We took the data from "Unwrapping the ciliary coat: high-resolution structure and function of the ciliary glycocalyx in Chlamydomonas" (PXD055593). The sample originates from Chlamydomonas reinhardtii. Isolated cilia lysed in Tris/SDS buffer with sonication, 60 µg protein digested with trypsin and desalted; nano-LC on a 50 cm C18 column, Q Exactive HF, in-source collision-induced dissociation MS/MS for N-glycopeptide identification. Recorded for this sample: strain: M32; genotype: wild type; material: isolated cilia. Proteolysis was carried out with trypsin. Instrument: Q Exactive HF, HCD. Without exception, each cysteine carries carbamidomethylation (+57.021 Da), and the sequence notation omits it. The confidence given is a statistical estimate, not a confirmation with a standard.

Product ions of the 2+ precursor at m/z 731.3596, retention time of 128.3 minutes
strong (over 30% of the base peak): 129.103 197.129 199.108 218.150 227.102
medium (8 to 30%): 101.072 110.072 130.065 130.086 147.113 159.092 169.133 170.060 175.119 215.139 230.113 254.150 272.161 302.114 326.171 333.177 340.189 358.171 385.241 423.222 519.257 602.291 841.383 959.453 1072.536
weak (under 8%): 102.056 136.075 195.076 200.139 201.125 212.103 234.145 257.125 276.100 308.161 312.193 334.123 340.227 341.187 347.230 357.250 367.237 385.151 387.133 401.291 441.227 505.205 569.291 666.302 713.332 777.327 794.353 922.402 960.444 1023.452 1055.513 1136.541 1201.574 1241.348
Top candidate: VPELTQQM[Oxidation]WDAK
Reliability: 99%
Competing matches: none
PTMs: oxidation on M8; Calculated monoisotopic mass: 1460.6970 Da; Precursor mass error: +5.3 ppm; Share of listed intensity explained: 49%; Cleavages seen: 9 of 11; Precursor neutral mass: 1460.705 Da
Peak assignments:
| m/z | ion |
|---|---|
| 147.113 | y(1) +K |
| 218.150 | y(2) +A |
| 333.177 | y(3) +D |
| 519.257 | y(4) +W |
| 794.353 | y(6) +QM[Oxidation] |
| 922.402 | y(7) +Q |
| 1023.452 | y(8) +T |
| 1136.541 | y(9) +L |
| 197.129 | b(2) +VP |
| 326.171 | b(3) +E |
| 129.103 | y(1)-18 |
| 130.086 | y(1)-17 |
| 200.139 | y(2)-18 |
| 201.125 | y(2)-17 |
| 602.291 | y(5)-64 |
| 777.327 | y(6)-17 |
| 959.453 | y(8)-64 |
| 1072.536 | y(9)-64 |
| 308.161 | b(3)-18 |
| 169.133 | a(2) |
| 340.189 | internal PEL |
| 358.171 | internal TQQ |
| 505.205 | internal TQQM[Oxidation] |
| 569.291 | internal PELTQ |
| 101.072 | imm Q |
| 102.056 | imm E |
| 159.092 | imm W |